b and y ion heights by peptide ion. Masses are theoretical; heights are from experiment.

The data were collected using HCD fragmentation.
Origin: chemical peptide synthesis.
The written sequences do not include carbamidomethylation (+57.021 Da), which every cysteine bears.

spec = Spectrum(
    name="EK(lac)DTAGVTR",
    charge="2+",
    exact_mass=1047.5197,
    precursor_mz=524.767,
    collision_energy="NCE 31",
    peaks={175.12: (436, "y1"), 276.17: (146, "y2"), 302.67: (3, "y6^2"), 330.17: (92, "b2"), 375.24: (261, "y3"), 432.26: (227, "y4"), 437.71: (30, "b8^2"), 445.19: (109, "b3"), 460.25: (127, "y8^2"), 503.29: (298, "y5"), 604.34: (204, "y6"), 617.28: (27, "b5"), 719.37: (999, "y7"), 919.48: (30, "y8")}
)

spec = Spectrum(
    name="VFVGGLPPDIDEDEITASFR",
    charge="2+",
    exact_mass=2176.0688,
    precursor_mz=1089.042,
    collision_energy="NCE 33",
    peaks={175.12: (999, "y1"), 247.14: (143, "b2"), 409.22: (41, "y3"), 581.30: (86, "y5"), 694.39: (105, "y6"), 754.35: (76, "y13^2"), 802.88: (603, "y14^2"), 823.43: (157, "y7"), 938.46: (88, "y8"), 1067.50: (165, "y9"), 1182.53: (99, "y10"), 1295.61: (108, "y11"), 1410.64: (138, "y12"), 1507.69: (181, "y13"), 1604.74: (444, "y14")}
)

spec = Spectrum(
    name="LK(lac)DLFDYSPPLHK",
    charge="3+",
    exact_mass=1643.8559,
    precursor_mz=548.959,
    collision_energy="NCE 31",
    peaks={147.11: (712, "y1"), 199.13: (5, "y3^2"), 215.12: (11, "b3^2"), 247.66: (14, "y4^2"), 284.17: (174, "y2"), 296.18: (204, "y5^2"), 314.21: (362, "b2"), 339.70: (148, "y6^2"), 397.26: (88, "y3"), 429.23: (624, "b3"), 484.24: (22, "b7^2"), 494.31: (270, "y4"), 542.32: (187, "b4"), 591.36: (999, "y5"), 678.39: (203, "y6"), 689.39: (59, "b5"), 804.41: (225, "b6"), 841.46: (150, "y7"), 956.48: (105, "y8"), 967.48: (34, "b7")}
)

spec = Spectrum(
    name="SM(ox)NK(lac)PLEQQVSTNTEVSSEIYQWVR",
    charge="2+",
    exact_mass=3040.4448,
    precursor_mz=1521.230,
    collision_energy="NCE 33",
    peaks={175.12: (797, "y1"), 235.07: (560, "b2"), 460.27: (558, "y3"), 549.23: (821, "b4"), 588.33: (397, "y4"), 751.39: (849, "y5"), 1167.58: (999, "y9"), 1798.86: (446, "y15")}
)

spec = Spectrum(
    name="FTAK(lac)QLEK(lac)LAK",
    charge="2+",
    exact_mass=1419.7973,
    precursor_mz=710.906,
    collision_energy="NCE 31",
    peaks={147.11: (500, "y1"), 218.15: (999, "y2"), 249.12: (384, "b2"), 320.16: (54, "b3"), 331.23: (87, "y3"), 520.28: (79, "b4"), 531.35: (233, "y4"), 545.79: (21, "b8^2"), 551.33: (109, "y8^2"), 586.85: (110, "y9^2"), 602.33: (30, "b9^2"), 648.34: (172, "b5"), 660.39: (281, "y5"), 761.42: (53, "b6"), 773.48: (322, "y6"), 890.46: (77, "b7"), 901.54: (513, "y7"), 1090.58: (22, "b8"), 1101.65: (225, "y8"), 1172.69: (316, "y9"), 1203.66: (11, "b9"), 1273.74: (23, "y10")}
)